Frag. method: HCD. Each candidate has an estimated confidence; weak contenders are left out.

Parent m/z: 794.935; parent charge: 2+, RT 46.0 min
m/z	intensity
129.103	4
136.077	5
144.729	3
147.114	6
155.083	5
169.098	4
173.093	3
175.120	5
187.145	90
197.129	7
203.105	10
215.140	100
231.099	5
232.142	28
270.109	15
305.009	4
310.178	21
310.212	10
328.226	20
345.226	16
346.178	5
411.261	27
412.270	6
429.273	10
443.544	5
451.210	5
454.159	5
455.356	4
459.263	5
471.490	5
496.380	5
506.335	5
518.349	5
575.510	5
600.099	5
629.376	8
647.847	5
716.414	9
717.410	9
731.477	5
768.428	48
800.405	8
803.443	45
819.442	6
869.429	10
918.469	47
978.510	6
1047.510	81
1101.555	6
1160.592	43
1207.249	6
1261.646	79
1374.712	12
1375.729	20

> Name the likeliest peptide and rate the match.
TIITLEDSSGNLLGR (firm)

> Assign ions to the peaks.
175.12  y1
187.15  a2
197.13  b2-H2O
215.14  b2
232.14  y2
310.21  b3-H2O
328.23  b3
345.23  y3
411.26  b4-H2O
429.27  b4
629.38  y6
716.41  y7
803.44  y8
918.47  y9
1047.51  y10
1160.59  y11
1261.65  y12
1374.71  y13

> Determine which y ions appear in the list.
y1, y2, y3, y6, y7, y8, y9, y10, y11, y12 and y13.